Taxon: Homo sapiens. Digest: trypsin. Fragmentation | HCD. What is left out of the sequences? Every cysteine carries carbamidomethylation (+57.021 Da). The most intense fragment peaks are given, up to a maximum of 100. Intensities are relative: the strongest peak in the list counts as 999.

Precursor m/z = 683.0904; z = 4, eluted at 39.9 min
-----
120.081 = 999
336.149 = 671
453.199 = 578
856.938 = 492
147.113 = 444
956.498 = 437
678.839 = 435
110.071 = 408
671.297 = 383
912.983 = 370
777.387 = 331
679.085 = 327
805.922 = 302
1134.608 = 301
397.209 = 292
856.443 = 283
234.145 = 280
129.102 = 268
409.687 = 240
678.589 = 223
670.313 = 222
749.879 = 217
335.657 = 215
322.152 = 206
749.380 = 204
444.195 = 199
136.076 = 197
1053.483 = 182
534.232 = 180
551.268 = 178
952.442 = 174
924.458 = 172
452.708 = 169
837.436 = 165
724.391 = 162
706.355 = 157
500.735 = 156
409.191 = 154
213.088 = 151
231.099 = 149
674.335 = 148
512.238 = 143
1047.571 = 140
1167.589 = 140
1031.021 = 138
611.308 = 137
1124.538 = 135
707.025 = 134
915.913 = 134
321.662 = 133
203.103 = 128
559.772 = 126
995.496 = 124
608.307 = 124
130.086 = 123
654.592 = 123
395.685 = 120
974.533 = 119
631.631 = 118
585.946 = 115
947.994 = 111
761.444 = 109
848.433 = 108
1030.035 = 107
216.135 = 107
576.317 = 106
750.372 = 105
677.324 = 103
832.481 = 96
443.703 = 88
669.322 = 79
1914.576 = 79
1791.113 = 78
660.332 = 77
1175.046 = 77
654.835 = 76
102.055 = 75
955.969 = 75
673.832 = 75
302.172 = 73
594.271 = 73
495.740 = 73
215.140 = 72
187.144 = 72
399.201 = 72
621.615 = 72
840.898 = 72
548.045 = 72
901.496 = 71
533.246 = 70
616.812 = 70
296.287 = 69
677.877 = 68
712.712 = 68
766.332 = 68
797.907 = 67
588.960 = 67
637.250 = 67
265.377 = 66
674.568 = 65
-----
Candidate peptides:
  DRFN[+0.9840]HFSLTLNTNHGHILVDYSK (almost certain)
Elemental formula: C122H181N35O37 | Monoisotopic mass: 2728.3358 Da | Error: -1.2 ppm | Matched intensity: 61% | Backbone bonds with an ion: 16 of 22 | Species: Homo sapiens | Stretches of unproven order: D1-N4, T12-G15
Ion assignments: imm. F at 120.081; b5++ at 336.149; b7++ at 453.199; y15++ 13C at 856.938; y1 at 147.113; y17++ at 956.498; precursor-NH3++++ at 678.839; imm. H at 110.071; b5 at 671.297; y16++ at 912.983; precursor-NH3++++ 13C at 679.085; y14++ at 805.922; y3 at 397.209; y15++ at 856.443; y2 at 234.145; y1-H2O at 129.102; b6++ at 409.687; precursor-H2O++++ at 678.589; y13++ 13C at 749.879; y13++ at 749.380; b7-H2O++ at 444.195; imm. Y at 136.076; b4 at 534.232; b9-H2O++ at 551.268; y6 at 724.391; b8-H2O++ at 500.735; y4 at 512.238; y5 at 611.308; b18+++ at 707.025; y1-NH3 at 130.086; y8 at 974.533; b16+++ at 631.631; b15+++ at 585.946; y17-NH3++ at 947.994; y18++ at 1030.035; y2-H2O at 216.135; b17+++ at 669.322; b11++ at 673.832; internal-SLT at 302.172; y5-NH3 at 594.271; internal-LT at 215.140; internal-LT-CO at 187.144; b14-H2O++ at 840.898; b10++ at 616.812